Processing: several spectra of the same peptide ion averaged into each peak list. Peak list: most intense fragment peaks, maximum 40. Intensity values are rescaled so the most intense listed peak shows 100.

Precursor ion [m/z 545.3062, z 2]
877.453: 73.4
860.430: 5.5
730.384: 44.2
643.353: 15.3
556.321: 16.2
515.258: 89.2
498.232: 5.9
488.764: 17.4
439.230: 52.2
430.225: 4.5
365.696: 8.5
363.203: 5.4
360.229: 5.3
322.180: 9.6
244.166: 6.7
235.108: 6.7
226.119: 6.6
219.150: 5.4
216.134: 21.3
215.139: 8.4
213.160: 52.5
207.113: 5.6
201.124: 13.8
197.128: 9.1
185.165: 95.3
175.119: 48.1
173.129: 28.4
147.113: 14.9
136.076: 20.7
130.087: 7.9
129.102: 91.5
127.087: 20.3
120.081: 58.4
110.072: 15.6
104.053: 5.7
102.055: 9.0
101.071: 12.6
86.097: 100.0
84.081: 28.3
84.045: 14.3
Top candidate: LVFSKPQDR
Est. probability: 99%
Modified residues: none
Formula: C49H80N14O14
Calculated monoisotopic mass: 1088.5978 Da
Matched intensity: 74%
Peak identities: 175.12 y1+ | 515.26 y4+ | 643.35 y5+ | 322.18 y5++ | 730.38 y6+ | 365.70 y6++ | 877.45 y7+ | 439.23 y7++ | 488.76 y8++ | 213.16 b2+ | 360.23 b3+ | 498.23 y4-NH3+ | 860.43 y7-NH3+ | 430.23 y7-H2O++ | 185.17 a2+ | 207.11 internal FS-CO | 216.13 internal SK | 226.12 internal PQ | 235.11 internal FS | 363.20 internal FSK | 84.05 imm. Q-NH3 | 84.08 imm. K-NH3 | 86.10 imm. L/I | 101.07 imm. Q | 120.08 imm. F

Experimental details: The specimen is from Escherichia coli. Peptide fragmentation: HCD.